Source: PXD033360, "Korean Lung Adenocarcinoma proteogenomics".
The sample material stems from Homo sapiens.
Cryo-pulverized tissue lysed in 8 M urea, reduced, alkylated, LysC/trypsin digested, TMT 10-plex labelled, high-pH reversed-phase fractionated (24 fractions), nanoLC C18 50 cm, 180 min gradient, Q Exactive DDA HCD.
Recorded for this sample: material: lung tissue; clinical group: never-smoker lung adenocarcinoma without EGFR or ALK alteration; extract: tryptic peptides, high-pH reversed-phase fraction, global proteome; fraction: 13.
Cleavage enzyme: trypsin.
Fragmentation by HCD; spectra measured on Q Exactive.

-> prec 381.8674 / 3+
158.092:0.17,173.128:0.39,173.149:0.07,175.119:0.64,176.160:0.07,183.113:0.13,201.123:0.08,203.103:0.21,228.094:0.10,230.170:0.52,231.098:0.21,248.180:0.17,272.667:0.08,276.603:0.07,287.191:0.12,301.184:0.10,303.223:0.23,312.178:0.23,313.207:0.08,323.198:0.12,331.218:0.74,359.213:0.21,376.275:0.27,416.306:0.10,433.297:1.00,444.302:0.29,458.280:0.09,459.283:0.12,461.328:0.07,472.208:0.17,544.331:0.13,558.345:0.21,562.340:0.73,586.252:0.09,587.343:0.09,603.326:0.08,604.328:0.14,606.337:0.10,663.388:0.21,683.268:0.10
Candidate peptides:
#1 [TMT6plex]-TLNNC[Carbamidomethyl]HR | very strong
Mods: a TMT 6/10/11-plex tag on the N-terminus and carbamidomethylation on C5
Chemical formula: C43[13C]4H79N16[15N]O14S
Calculated mass: 1142.5818 Da
Error: -1.2 ppm
Share of listed intensity explained: 41%
Cleavages seen: 6 of 6
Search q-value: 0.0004
Protein match: Eosinophil cationic protein (RNASE3, P12724)
Organism: Homo sapiens
Measured neutral mass: 1142.580 Da
Peaks accounted for:
158.092:0.17 (y1-NH3),173.128:0.39 (n/a),173.149:0.07 (n/a),175.119:0.64 (y1),176.160:0.07 (n/a),183.113:0.13 (n/a),201.123:0.08 (n/a),203.103:0.21 (n/a),228.094:0.10 (y3-NH3++),230.170:0.52 (whole tag),231.098:0.21 (n/a),248.180:0.17 (n/a),272.667:0.08 (n/a),276.603:0.07 (n/a),287.191:0.12 (n/a),301.184:0.10 (n/a),303.223:0.23 (a1),312.178:0.23 (y2),313.207:0.08 (n/a),323.198:0.12 (n/a),331.218:0.74 (b1),359.213:0.21 (n/a),376.275:0.27 (n/a),416.306:0.10 (a2),433.297:1.00 (n/a),444.302:0.29 (b2),458.280:0.09 (n/a),459.283:0.12 (n/a),461.328:0.07 (n/a),472.208:0.17 (y3),544.331:0.13 (n/a),558.345:0.21 (b3),562.340:0.73 (n/a),586.252:0.09 (y4),587.343:0.09 (n/a),603.326:0.08 (n/a),604.328:0.14 (n/a),606.337:0.10 (n/a),663.388:0.21 (n/a),683.268:0.10 (y5-NH3)